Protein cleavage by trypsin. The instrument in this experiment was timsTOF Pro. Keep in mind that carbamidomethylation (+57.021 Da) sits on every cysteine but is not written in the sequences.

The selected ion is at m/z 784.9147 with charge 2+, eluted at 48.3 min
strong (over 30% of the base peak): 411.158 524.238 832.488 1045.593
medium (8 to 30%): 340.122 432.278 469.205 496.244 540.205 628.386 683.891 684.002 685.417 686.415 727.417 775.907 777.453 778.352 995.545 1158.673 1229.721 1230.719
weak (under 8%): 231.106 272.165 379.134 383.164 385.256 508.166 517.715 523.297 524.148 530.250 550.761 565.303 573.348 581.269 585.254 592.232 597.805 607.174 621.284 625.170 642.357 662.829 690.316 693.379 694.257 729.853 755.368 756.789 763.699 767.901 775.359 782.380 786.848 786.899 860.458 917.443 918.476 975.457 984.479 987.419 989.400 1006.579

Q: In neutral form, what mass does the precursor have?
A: The calculation (m/z − 1.00728) × 2 returns 1567.815 Da.

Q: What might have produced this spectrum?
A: DSHALPSYITVLPR
Confidence: 0.99
Next best: n/a

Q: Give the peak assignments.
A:
272.165	y2
340.122	b3
383.164	a4
385.256	y3
411.158	b4
496.244	a5
523.297	y9++
524.238	b5
621.284	b6
683.891	y12++
690.316	b7-H2O
727.417	y13++
775.907	p-H2O++
984.479	b9
1045.593	y9
1158.673	y10
1229.721	y11
1230.719	y11 iso1

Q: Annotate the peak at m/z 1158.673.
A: The signal at m/z 1158.673 is annotated y10: the last 10 residues (LPSYITVLPR), charge 1+.

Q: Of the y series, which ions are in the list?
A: y2, y3, y9, y10, y11, y12 and y13.